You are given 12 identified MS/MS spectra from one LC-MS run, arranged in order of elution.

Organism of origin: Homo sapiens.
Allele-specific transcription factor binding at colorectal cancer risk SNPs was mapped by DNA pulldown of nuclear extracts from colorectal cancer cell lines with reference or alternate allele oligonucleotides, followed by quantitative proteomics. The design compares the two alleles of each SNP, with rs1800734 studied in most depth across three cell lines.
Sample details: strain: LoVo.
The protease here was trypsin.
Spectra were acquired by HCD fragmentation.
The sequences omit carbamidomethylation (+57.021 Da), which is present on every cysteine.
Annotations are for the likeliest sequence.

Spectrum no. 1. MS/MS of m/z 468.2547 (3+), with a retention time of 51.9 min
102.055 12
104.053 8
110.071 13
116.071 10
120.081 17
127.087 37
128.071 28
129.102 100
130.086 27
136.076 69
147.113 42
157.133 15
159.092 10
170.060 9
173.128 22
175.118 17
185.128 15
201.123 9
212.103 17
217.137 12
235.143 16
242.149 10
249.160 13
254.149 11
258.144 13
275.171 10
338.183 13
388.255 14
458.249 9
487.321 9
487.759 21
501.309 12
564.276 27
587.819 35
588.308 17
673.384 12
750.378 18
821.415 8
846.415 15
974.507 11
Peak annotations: 147.113 (y1 +K) | 275.171 (y2 +Q) | 388.255 (y3 +L) | 487.321 (y4 +V) | 846.415 (y7 +DED) | 974.507 (y8 +K) | 487.759 (y8++) | 587.819 (y10++ +SL) | 129.102 (y1-H2O) | 130.086 (y1-NH3) | 258.144 (y2-NH3) | 212.103 (b2-NH3) | 102.055 (immonium E)
Best candidate: [+43.0058]-GKSLKDEDVLQK
Match probability: 99%
PTMs: carbamylation on the N-terminus
Elemental formula: C59H103N17O22
Source protein: Very-long-chain enoyl-CoA reductase (TECR, Q9NZ01)
Stretches of unproven order: G1-K2, S3-L4, D6-D8

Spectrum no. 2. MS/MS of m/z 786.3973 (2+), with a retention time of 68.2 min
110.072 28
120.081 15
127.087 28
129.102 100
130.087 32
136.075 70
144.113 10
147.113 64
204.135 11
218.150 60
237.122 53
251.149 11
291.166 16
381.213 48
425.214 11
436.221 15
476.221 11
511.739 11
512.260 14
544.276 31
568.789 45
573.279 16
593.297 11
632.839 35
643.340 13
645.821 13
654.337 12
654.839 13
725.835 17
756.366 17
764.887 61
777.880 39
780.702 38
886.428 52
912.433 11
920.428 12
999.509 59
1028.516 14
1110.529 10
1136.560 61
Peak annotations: 147.113 (y1 +K) | 218.150 (y2 +A) | 381.213 (y3 +Y) | 544.276 (y4 +Y) | 643.340 (y5 +V) | 886.428 (y7 +NE) | 999.509 (y8 +I) | 1136.560 (y9 +H) | 568.789 (y9++) | 632.839 (y10++ +K) | 436.221 (b3 +[+43.0058]-TYK) | 573.279 (b4 +H) | 1028.516 (b8) | 129.102 (y1-H2O) | 130.087 (y1-NH3) | 777.880 (prec-NH3++) | 251.149 (internal HI) | 110.072 (immonium H) | 136.075 (immonium Y)
Best candidate: [+43.0058]-TYKHINEVYYAK
Match probability: 99%
PTMs: carbamylation on the N-terminus
Elemental formula: C73H106N18O21
Stretches of unproven order: T1-Y2, N6-E7

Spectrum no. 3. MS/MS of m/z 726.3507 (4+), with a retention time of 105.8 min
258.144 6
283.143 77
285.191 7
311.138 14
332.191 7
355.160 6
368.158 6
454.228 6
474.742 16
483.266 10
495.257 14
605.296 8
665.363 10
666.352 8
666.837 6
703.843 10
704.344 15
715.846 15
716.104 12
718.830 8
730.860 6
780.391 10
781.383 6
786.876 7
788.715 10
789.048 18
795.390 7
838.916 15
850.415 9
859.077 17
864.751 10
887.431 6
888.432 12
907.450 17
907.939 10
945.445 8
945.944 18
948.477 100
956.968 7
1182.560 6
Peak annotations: 332.191 (y3 +GQK) | 495.257 (y4 +Y) | 665.363 (y6 +AV) | 780.391 (y7 +D) | 948.477 (y9 +PA) | 474.742 (y9++) | 838.916 (y17++) | 907.450 (y18++ +H) | 605.296 (y18+++) | 956.968 (y19++ +V) | 1182.560 (y23++) | 788.715 (y23+++) | 850.415 (y25+++ +GK) | 258.144 (y2-NH3) | 718.830 (b13-NH3++) | 355.160 (internal PADA) | 454.228 (internal PADAV) | 789.048 (y23+++ 13C)
Best candidate: [+43.0058]-FYGKNSSYVHGGLDSNGKPADAVYGQK
Match probability: 90%
PTMs: carbamylation on the N-terminus
Elemental formula: C128H188N36O42
Source protein: Ras GTPase-activating protein-binding protein 1 (G3BP1, Q13283)
Stretches of unproven order: F1-Y2, G3-K4, N5-Y8, G11-K18, P19-A20, A22-V23, G25-K27

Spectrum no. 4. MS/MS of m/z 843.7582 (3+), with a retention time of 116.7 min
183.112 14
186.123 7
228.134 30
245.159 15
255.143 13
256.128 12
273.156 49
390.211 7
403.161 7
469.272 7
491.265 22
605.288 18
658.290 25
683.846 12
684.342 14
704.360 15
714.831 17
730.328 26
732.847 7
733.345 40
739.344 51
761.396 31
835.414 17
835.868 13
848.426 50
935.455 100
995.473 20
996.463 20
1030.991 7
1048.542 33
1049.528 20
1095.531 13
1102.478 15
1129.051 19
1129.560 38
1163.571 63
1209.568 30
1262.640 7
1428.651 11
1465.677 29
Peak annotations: 390.211 (y3 +GWK) | 491.265 (y4 +T) | 704.360 (y7 +GGV) | 761.396 (y8 +G) | 848.426 (y9 +S) | 935.455 (y10 +S) | 1048.542 (y11 +I) | 1163.571 (y12 +D) | 1262.640 (y13 +V) | 1030.991 (y20++) | 1129.051 (y22++ +PV) | 273.156 (b2 +[+43.0058]-KT) | 469.272 (b4 +PV) | 683.846 (b12++) | 255.143 (b2-H2O) | 256.128 (b2-NH3) | 732.847 (b13-NH3++) | 245.159 (a2) | 684.342 (b12++ 13C) | 1129.560 (y22++ 13C)
Best candidate: [+43.0058]-KTPVKEPNSENVDISSGGGVTGWK
Match probability: 90%
PTMs: carbamylation on the N-terminus
Elemental formula: C108H173N31O39
Source protein: Ras-related protein Rab-10 (RAB10, P61026)
Stretches of unproven order: K1-T2, P3-V4, K5-N11, G18-V20, G22-K24

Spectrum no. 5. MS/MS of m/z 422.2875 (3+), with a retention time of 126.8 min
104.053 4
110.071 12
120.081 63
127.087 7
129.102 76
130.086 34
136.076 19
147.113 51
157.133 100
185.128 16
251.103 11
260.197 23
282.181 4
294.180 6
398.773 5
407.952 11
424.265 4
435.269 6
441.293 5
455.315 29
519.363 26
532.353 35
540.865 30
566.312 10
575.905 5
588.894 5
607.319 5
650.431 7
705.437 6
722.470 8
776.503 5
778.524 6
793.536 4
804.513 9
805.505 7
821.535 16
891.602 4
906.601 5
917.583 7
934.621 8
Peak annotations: 147.113 (y1 +K) | 260.197 (y2 +I) | 398.773 (y7++) | 455.315 (y8++ +L) | 519.363 (y9++ +K) | 575.905 (y10++ +I) | 722.470 (b6) | 129.102 (y1-H2O) | 130.086 (y1-NH3) | 705.437 (b6-NH3) | 282.181 (internal PIA)
Best candidate: [+43.0058]-AIKLRPIAVIK
Match probability: 99%
PTMs: carbamylation on the N-terminus
Elemental formula: C59H109N17O13
Source protein: RNA-splicing ligase RtcB homolog (RTCB, Q9Y3I0)
Stretches of unproven order: R5-P6, I7-V9

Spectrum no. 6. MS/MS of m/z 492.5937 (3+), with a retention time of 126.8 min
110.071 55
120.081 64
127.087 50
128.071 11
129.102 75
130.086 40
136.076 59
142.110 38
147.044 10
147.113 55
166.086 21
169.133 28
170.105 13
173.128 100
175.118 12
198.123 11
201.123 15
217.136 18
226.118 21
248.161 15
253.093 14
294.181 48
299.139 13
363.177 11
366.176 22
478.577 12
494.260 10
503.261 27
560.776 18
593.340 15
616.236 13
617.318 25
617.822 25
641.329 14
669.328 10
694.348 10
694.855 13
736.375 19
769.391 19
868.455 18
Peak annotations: 147.113 (y1 +K) | 294.181 (y2 +F) | 494.260 (y4 +AE) | 641.329 (y5 +F) | 769.391 (y6 +Q) | 868.455 (y7 +V) | 503.261 (y8++ +H) | 560.776 (y9++ +D) | 617.318 (y10++ +L) | 129.102 (y1-H2O) | 130.086 (y1-NH3) | 226.118 (b2-NH3) | 170.105 (b3-NH3++) | 253.093 (internal DH) | 366.176 (internal LDH) | 110.071 (immonium H) | 120.081 (immonium F) | 617.822 (y10++ 13C)
Best candidate: [+43.0058]-AKLDHVQFAEFK
Match probability: 99%
PTMs: carbamylation on the N-terminus
Elemental formula: C68H102N18O19
Source protein: Lysine-specific demethylase RSBN1L (RSBN1L, Q6PCB5)
Stretches of unproven order: A1-K2, A9-E10

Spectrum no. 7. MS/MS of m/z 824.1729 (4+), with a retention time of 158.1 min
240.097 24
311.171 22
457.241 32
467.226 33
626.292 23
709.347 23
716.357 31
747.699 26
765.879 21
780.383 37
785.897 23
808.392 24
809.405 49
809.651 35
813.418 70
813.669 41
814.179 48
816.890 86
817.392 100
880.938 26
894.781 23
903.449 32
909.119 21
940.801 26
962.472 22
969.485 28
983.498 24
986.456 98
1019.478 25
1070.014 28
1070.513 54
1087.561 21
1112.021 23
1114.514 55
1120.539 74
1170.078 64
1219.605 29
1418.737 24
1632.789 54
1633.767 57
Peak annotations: 467.226 (y3 +YER) | 709.347 (y5 +IE) | 986.456 (y7 +YN) | 1114.514 (y8 +Q) | 626.292 (y9++ +H) | 1632.789 (y13) | 816.890 (y13++) | 880.938 (y14++ +K) | 962.472 (y15++ +Y) | 1019.478 (y16++ +N) | 1070.014 (y17++ +T) | 1120.539 (y18++ +T) | 1170.078 (y19++ +V) | 780.383 (y19+++) | 1219.605 (y20++ +V) | 1112.021 (y18-NH3++) | 457.241 (internal SQQL) | 817.392 (y13++ 13C) | 1070.513 (y17++ 13C)
Best candidate: [+43.0058]-LSQQLDKVVTTNYKPVANHQYNIEYER
Match probability: 85%
Alternative assignments: LSQQLDK[+43.0058]VVTTNYKPVANHQYNIEYER, probability 10%
These differ only in where the modification sits.
PTMs: carbamylation on the N-terminus
Elemental formula: C145H225N41O47
Source protein: General transcription factor IIF subunit 2 (GTF2F2, P13984)
Stretches of unproven order: L1-K7, P15-N18, Y21-N22, I23-E24, Y25-R27

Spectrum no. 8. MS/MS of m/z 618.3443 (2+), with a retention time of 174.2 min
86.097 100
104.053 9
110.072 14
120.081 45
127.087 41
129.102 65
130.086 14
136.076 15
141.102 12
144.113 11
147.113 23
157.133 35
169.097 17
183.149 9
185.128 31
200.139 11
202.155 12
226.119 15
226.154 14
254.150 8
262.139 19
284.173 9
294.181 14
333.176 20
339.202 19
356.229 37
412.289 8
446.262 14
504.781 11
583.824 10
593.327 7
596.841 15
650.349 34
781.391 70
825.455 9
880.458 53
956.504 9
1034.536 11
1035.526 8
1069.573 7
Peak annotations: 147.113 (y1 +K) | 262.139 (y2 +D) | 333.176 (y3 +A) | 446.262 (y4 +L) | 593.327 (y5 +F) | 650.349 (y6 +G) | 781.391 (y7 +M) | 880.458 (y8 +V) | 504.781 (y9++ +K) | 356.229 (b3 +[+43.0058]-LAK) | 130.086 (y1-NH3) | 339.202 (b3-NH3) | 129.102 (a1) | 200.139 (a2) | 157.133 (internal LA-CO) | 185.128 (internal LA) | 86.097 (immonium L/I) | 104.053 (immonium M) | 120.081 (immonium F)
Best candidate: [+43.0058]-LAKVMGFLADK
Match probability: 98%
PTMs: carbamylation on the N-terminus
Elemental formula: C56H94N14O15S
Source protein: Cleavage and polyadenylation specificity factor subunit 3 (CPSF3, Q9UKF6)
Stretches of unproven order: L1-A2

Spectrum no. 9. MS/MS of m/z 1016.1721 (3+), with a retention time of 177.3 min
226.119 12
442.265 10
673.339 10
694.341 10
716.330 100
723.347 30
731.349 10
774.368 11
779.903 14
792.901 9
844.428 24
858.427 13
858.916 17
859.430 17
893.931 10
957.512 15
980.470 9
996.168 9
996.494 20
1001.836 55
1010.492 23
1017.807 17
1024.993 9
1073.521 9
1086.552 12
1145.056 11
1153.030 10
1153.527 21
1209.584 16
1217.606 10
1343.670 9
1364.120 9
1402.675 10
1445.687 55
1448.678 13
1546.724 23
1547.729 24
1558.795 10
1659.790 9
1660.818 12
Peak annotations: 716.330 (y7) | 844.428 (y8 +K) | 957.512 (y9 +L) | 1086.552 (y10 +E) | 1217.606 (y11 +M) | 1445.687 (y13 +PM) | 723.347 (y13++) | 1546.724 (y14 +T) | 1659.790 (y15 +I) | 980.470 (y17++ +HY) | 1153.030 (y20++ +CAN) | 1209.584 (y21++ +I) | 694.341 (b11++) | 792.901 (b13-NH3++) | 1010.492 (prec-NH3+++) | 1153.527 (y20++ 13C) | 1547.729 (y14 13C)
Best candidate: [+43.0058]-DKTLKICANHYITPMMELKPNAGSDR
Match probability: 90%
PTMs: carbamylation on the N-terminus
Elemental formula: C129H212N38O41S3
Source protein: Ran-specific GTPase-activating protein (RANBP1, P43487)
Stretches of unproven order: D1-K5, C7-N9, H10-Y11, P14-M15, P20-R26

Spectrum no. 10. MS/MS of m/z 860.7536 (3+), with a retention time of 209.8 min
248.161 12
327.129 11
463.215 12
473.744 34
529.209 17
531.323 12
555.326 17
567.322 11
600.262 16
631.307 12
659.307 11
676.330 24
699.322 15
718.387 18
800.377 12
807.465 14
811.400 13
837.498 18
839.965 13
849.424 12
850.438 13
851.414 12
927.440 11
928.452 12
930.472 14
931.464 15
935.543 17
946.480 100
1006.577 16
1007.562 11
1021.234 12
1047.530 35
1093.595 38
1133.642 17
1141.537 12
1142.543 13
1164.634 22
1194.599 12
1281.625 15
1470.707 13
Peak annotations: 248.161 (y2 +TK) | 555.326 (y5 +HAV) | 718.387 (y6 +Y) | 849.424 (y7 +M) | 946.480 (y8 +P) | 473.744 (y8++) | 1047.530 (y9 +T) | 1194.599 (y10 +F) | 1281.625 (y11 +S) | 931.464 (y16++) | 930.472 (b8-H2O) | 600.262 (internal PMYHA)
Best candidate: [+43.0058]-YGIENVKTYSTSFTPMYHAVTK
Match probability: 90%
PTMs: carbamylation on the N-terminus
Elemental formula: C117H174N28O36S
Source protein: Glutathione reductase, mitochondrial (GSR, P00390)
Stretches of unproven order: Y1-V6, K7-T11, H18-V20, T21-K22

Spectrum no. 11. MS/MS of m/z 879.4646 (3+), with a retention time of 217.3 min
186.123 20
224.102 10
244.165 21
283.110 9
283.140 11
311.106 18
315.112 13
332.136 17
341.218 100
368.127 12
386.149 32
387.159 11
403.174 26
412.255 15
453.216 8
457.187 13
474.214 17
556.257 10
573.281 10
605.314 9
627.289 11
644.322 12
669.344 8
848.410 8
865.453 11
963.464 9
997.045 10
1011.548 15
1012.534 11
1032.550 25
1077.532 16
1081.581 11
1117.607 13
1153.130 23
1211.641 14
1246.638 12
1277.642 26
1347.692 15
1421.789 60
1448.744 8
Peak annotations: 244.165 (y2 +PK) | 341.218 (y3 +P) | 412.255 (y4 +A) | 1011.548 (y9) | 1211.641 (y11 +SI) | 1421.789 (y13 +PL) | 997.045 (y18++) | 1032.550 (y19++ +A) | 1117.607 (y21++ +AV) | 1153.130 (y22++ +A) | 332.136 (b2 +[+43.0058]-CK) | 403.174 (b3 +A) | 474.214 (b4 +A) | 573.281 (b5 +V) | 644.322 (b6 +A) | 865.453 (y8-NH3) | 315.112 (b2-NH3) | 386.149 (b3-NH3) | 457.187 (b4-NH3) | 556.257 (b5-NH3) | 627.289 (b6-NH3) | 186.123 (internal GK) | 669.344 (internal PLSIEE)
Best candidate: [+43.0058]-CKAAVAWEAGKPLSIEEIEVAPPK
Match probability: 90%
PTMs: carbamylation on the N-terminus
Elemental formula: C118H190N30O36S
Source protein: Alcohol dehydrogenase class-3 (ADH5, P11766)
Stretches of unproven order: C1-K2, W7-K11, P12-L13, S14-I15, E16-V20, P23-K24

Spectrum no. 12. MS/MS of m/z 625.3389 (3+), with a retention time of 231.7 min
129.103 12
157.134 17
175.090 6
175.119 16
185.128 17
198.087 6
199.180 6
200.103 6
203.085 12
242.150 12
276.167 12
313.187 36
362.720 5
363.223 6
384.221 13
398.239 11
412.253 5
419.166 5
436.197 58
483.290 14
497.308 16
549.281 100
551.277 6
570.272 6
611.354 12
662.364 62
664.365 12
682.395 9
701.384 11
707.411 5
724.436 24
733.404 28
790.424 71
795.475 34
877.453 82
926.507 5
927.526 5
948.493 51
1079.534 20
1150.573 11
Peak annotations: 175.119 (y1 +R) | 276.167 (y2 +T) | 436.197 (y3 +C) | 549.281 (y4 +L) | 662.364 (y5 +L) | 733.404 (y6 +A) | 790.424 (y7 +G) | 877.453 (y8 +S) | 948.493 (y9 +A) | 1079.534 (y10 +M) | 1150.573 (y11 +A) | 185.128 (b2 +LA) | 313.187 (b3 +Q) | 384.221 (b4 +A) | 497.308 (b5 +L) | 724.436 (b7 +QV) | 795.475 (b8 +A) | 926.507 (b9 +M) | 419.166 (y3-NH3) | 707.411 (b7-NH3) | 157.134 (a2) | 175.090 (internal AM-CO) | 200.103 (internal AQ) | 203.085 (internal AM) | 242.150 (internal LQ) | 412.253 (internal ALQV)
Best candidate: LAQALQVAMASGALLCTR
Match probability: 99%
PTMs: only the fixed ones
Elemental formula: C79H140N24O24S2
Source protein: Integrator complex subunit 15 (INTS15, Q96N11)
Stretches of unproven order: L1-A2, Q6-V7